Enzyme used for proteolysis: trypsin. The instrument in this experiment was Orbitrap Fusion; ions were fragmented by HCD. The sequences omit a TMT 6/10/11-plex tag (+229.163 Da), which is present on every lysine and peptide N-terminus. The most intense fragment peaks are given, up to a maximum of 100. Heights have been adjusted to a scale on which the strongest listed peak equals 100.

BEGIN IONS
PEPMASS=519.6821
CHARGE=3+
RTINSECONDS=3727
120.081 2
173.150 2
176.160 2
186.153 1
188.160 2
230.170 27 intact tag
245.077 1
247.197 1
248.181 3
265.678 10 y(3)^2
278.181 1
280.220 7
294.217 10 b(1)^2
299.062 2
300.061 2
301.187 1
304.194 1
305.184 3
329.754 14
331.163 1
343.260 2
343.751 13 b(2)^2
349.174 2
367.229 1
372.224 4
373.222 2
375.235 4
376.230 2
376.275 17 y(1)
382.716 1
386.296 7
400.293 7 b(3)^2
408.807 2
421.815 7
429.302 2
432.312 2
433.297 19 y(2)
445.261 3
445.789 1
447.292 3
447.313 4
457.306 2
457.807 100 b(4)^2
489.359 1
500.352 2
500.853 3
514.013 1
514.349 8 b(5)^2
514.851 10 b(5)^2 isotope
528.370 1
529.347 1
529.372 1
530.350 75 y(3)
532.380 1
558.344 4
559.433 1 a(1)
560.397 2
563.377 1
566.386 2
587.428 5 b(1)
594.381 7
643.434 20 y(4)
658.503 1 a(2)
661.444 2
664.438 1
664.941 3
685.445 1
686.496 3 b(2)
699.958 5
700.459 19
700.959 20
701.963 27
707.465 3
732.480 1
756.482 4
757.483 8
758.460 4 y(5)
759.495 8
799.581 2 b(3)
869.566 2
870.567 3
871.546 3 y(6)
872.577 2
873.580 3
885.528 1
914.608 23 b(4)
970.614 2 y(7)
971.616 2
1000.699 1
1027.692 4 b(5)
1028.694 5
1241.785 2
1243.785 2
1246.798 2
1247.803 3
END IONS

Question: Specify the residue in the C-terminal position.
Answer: K (lysine).

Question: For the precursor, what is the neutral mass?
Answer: 1556.024 Da = 3 × (m/z − 1.00728).

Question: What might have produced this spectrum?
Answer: KVIDIPGK - near certain

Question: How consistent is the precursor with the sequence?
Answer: Calc. m/z 519.6829, error -1.6 ppm.